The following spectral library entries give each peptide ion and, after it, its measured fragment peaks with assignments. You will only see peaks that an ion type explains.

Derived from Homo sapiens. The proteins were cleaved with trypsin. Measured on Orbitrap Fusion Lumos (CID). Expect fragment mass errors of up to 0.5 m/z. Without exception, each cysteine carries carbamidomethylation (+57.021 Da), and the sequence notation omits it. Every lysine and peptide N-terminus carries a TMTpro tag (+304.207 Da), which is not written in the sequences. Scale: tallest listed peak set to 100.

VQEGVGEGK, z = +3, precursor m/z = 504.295
409.27[100%] "b5^2",
498.51[96%] "precursor-H2O^3",
451.37[72%] "y1",
437.73[52%] "b6^2",
817.49[47%] "b5",
530.81[31%] "b8^2",
508.35[31%] "y2",
694.50[31%] "y4",
490.77[23%] "y7^2",
347.73[22%] "y4^2",
718.44[20%] "b4",
818.52[15%] "b5 iso1"
Posterior probability: 98%